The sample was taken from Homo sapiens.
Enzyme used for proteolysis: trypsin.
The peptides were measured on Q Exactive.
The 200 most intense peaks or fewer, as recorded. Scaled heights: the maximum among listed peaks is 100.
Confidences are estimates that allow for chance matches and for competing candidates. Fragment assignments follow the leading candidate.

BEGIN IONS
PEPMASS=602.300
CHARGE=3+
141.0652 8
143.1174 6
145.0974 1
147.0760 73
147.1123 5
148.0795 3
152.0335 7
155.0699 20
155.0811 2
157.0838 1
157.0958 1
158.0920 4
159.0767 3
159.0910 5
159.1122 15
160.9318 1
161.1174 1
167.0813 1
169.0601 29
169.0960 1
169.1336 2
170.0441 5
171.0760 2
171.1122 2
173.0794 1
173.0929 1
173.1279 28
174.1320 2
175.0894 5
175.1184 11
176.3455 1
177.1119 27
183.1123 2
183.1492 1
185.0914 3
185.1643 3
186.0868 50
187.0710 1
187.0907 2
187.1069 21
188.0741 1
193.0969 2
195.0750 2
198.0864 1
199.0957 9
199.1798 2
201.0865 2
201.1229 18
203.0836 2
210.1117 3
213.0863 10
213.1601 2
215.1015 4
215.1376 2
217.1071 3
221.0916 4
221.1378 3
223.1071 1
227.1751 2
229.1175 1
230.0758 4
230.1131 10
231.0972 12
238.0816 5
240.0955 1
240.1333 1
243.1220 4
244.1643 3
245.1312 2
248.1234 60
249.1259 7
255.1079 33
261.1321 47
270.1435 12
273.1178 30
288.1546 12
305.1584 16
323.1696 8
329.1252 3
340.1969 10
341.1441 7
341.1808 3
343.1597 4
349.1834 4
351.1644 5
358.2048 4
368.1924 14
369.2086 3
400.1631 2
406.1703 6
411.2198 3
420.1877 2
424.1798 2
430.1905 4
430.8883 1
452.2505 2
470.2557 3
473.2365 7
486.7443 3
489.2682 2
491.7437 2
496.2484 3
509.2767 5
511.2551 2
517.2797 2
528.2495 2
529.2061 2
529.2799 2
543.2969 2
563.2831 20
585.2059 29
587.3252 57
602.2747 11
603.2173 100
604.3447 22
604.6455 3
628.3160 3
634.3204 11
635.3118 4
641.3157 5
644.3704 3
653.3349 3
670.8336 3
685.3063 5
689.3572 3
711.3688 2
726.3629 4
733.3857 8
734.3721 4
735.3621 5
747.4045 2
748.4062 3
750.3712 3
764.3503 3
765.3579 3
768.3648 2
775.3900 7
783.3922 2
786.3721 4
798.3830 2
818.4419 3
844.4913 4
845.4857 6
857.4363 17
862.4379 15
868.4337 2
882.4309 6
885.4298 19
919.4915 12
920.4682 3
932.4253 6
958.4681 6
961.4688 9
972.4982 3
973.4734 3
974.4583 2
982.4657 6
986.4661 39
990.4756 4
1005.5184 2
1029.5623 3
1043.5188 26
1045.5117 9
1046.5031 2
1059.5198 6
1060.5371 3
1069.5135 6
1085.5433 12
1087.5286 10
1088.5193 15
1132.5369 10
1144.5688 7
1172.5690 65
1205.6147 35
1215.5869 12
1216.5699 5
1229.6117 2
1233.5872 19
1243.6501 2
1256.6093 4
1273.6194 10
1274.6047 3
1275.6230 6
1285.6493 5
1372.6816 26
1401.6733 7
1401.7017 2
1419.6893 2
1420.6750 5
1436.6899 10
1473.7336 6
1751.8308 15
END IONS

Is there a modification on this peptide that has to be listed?
Yep: carbamidomethylation on C12.

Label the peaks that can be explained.
y1 +Q (147.08); y2 +T (248.12); y8 (932.43); y9 +I (1045.51); y10 +S (1132.54); y11 +T (1233.59); y13 +SV (1419.69); b2 +GQ (186.09); b3 +S (273.12); b5 +IS (473.24); b10 (1029.56); y2-H2O (230.11); y2-NH3 (231.10); y4-H2O (430.19); y11-H2O (1215.59); y11-NH3 (1216.57); y13-H2O (1401.67); b2-NH3 (169.06); b3-H2O (255.11); b4-H2O (368.19); b12-NH3++ (635.31); b13-NH3++ (670.83); a2 (158.09); int. SIS-H2O (270.14); int. SIS (288.15); int. PC(cam)A (329.13); int. PC(cam)AA (400.16); int. PC(cam)AAE (529.21); y1 13C (148.08); b2 13C (187.09); y2 13C (249.13)

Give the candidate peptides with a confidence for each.
GQSISVTSIRPC(cam)AAETQ
Confidence in the match: 99%

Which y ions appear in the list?
y1, y2, y8, y9, y10, y11 and y13.

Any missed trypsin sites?
None were missed.

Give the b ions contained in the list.
b2, b3, b5 and b10.

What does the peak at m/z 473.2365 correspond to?
For m/z 473.2365, the assignment is b5: the first 5 residues (GQSIS), charge 1+.